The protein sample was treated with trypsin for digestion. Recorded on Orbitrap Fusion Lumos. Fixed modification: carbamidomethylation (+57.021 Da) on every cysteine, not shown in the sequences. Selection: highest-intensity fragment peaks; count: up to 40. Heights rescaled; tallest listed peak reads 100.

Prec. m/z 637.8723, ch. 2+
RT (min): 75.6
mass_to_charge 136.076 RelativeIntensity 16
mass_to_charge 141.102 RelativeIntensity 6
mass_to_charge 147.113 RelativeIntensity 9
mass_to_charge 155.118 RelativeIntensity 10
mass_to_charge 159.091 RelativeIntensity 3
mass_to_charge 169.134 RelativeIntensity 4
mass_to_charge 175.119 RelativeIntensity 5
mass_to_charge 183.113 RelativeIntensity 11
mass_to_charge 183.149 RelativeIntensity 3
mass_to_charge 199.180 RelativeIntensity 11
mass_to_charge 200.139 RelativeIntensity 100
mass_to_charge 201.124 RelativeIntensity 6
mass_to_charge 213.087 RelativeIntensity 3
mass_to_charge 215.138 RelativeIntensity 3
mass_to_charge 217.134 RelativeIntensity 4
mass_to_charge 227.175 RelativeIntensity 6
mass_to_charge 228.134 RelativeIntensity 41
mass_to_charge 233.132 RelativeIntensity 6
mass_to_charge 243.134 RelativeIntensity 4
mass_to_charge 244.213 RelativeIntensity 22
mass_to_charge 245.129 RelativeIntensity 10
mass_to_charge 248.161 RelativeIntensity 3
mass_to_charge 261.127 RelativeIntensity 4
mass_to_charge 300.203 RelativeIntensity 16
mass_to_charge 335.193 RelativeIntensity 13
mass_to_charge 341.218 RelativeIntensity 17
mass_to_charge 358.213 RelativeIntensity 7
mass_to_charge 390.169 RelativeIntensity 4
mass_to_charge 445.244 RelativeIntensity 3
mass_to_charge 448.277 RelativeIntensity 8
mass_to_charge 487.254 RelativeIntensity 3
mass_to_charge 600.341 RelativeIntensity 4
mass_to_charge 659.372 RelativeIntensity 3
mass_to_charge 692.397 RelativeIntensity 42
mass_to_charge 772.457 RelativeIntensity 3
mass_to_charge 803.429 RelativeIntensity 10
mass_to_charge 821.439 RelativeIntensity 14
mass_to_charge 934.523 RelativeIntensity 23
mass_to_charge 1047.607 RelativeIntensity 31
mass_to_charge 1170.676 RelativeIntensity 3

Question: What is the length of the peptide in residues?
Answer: The peptide is 11 residues long.

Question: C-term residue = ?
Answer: Lysine, written K.

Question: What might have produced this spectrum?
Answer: NILLEPFISTK, 0.99

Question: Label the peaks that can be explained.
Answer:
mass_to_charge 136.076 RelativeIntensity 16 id n/a
mass_to_charge 141.102 RelativeIntensity 6 id n/a
mass_to_charge 147.113 RelativeIntensity 9 id y1
mass_to_charge 155.118 RelativeIntensity 10 id n/a
mass_to_charge 159.091 RelativeIntensity 3 id n/a
mass_to_charge 169.134 RelativeIntensity 4 id n/a
mass_to_charge 175.119 RelativeIntensity 5 id n/a
mass_to_charge 183.113 RelativeIntensity 11 id internal IS-H2O
mass_to_charge 183.149 RelativeIntensity 3 id n/a
mass_to_charge 199.180 RelativeIntensity 11 id internal IL-CO
mass_to_charge 200.139 RelativeIntensity 100 id a2
mass_to_charge 201.124 RelativeIntensity 6 id internal IS
mass_to_charge 213.087 RelativeIntensity 3 id n/a
mass_to_charge 215.138 RelativeIntensity 3 id internal LE-CO
mass_to_charge 217.134 RelativeIntensity 4 id internal PF-CO
mass_to_charge 227.175 RelativeIntensity 6 id internal IL
mass_to_charge 228.134 RelativeIntensity 41 id b2
mass_to_charge 233.132 RelativeIntensity 6 id n/a
mass_to_charge 243.134 RelativeIntensity 4 id internal LE
mass_to_charge 244.213 RelativeIntensity 22 id n/a
mass_to_charge 245.129 RelativeIntensity 10 id internal PF
mass_to_charge 248.161 RelativeIntensity 3 id y2
mass_to_charge 261.127 RelativeIntensity 4 id n/a
mass_to_charge 300.203 RelativeIntensity 16 id n/a
mass_to_charge 335.193 RelativeIntensity 13 id y3
mass_to_charge 341.218 RelativeIntensity 17 id b3
mass_to_charge 358.213 RelativeIntensity 7 id internal PFI
mass_to_charge 390.169 RelativeIntensity 4 id n/a
mass_to_charge 445.244 RelativeIntensity 3 id internal PFIS
mass_to_charge 448.277 RelativeIntensity 8 id y4
mass_to_charge 487.254 RelativeIntensity 3 id internal LEPF
mass_to_charge 600.341 RelativeIntensity 4 id n/a
mass_to_charge 659.372 RelativeIntensity 3 id n/a
mass_to_charge 692.397 RelativeIntensity 42 id y6
mass_to_charge 772.457 RelativeIntensity 3 id n/a
mass_to_charge 803.429 RelativeIntensity 10 id y7-H2O
mass_to_charge 821.439 RelativeIntensity 14 id y7
mass_to_charge 934.523 RelativeIntensity 23 id y8
mass_to_charge 1047.607 RelativeIntensity 31 id y9
mass_to_charge 1170.676 RelativeIntensity 3 id n/a

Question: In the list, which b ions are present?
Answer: b2 and b3.

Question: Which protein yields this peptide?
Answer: E3 ubiquitin-protein ligase listerin (EHI_190430, C4M9T6), residues 37 to 47.